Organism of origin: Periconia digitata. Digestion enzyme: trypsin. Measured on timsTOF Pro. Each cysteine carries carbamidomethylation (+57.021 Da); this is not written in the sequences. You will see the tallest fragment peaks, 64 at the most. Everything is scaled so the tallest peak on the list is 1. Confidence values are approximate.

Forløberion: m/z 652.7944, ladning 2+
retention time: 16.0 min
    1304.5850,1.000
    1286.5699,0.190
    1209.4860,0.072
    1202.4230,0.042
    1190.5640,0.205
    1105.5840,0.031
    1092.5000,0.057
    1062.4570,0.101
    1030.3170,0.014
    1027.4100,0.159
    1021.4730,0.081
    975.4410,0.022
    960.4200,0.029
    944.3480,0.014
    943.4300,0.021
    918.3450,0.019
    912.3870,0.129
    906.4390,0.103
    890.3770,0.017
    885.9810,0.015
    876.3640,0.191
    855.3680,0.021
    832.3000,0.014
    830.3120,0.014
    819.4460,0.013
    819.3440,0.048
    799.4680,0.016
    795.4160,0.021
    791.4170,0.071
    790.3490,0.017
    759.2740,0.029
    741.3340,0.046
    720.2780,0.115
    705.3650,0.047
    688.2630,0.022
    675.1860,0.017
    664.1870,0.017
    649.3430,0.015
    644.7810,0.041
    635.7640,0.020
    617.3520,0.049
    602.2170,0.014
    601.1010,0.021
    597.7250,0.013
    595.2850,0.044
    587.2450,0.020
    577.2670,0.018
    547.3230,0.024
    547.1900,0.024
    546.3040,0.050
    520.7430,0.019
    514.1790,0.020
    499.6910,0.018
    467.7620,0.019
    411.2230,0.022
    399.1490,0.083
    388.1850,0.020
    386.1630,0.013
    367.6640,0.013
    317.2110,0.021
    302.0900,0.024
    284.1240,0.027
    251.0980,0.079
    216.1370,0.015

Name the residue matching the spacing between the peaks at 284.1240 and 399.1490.
With a residue mass of 115.0269, aspartate (D) matches the gap of 115.0250.

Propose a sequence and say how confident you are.
DPADDSSAASALGK
Reliability: 0.99

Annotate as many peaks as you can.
{"b3+": 284.12, "y3+": 317.21, "b4+": 399.15, "b5+": 514.18, "y13++": 595.29, "y7+": 617.35, "b8+": 759.27, "y9+": 791.42, "b9+": 830.31, "y10+": 906.44, "y11+": 1021.47, "y12+": 1092.50, "precursor+": 1304.59}

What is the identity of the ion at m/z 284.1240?
m/z 284.1240 is due to b3+, that is, the first 3 residues (DPA), charge 1+.

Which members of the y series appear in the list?
y3, y7, y9, y10, y11, y12 and y13.

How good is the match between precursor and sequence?
The theoretical m/z is 652.8019, which gives an error of -11.4 ppm.